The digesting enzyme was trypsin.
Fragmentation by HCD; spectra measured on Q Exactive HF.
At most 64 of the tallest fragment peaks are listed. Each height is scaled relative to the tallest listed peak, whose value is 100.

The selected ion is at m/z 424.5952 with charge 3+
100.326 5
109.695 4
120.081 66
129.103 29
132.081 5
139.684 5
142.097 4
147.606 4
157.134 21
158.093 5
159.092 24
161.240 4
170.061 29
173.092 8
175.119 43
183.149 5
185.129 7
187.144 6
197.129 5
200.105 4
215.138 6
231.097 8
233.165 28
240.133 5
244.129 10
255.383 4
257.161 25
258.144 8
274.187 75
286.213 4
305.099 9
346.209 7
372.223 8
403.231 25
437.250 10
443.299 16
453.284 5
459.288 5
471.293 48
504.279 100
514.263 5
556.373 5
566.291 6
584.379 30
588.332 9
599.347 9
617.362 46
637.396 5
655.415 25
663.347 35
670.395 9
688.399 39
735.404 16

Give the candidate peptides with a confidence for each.
  KTAAVLALTEVR 0.99

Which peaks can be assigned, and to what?
157.134 internal-LA-CO, 158.093 y(1)-NH3, 173.092 internal-TA, 175.119 y(1), 185.129 internal-LA, 187.144 internal-LT-CO, 197.129 internal-LT-H2O, 215.138 internal-LT, 231.097 internal-TE, 244.129 y(4)-NH3++, 257.161 y(2)-NH3, 274.187 y(2), 372.223 b(4), 403.231 y(3), 443.299 a(5), 453.284 b(5)-H2O, 471.293 b(5), 504.279 y(4), 584.379 b(6), 599.347 y(5)-H2O, 617.362 y(5), 655.415 b(7), 670.395 y(6)-H2O, 688.399 y(6)

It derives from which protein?
60S ribosomal protein L8 (SMACR_03419, A0A8S8ZCL8), residues 196 to 207.

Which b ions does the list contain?
b4, b5, b6 and b7.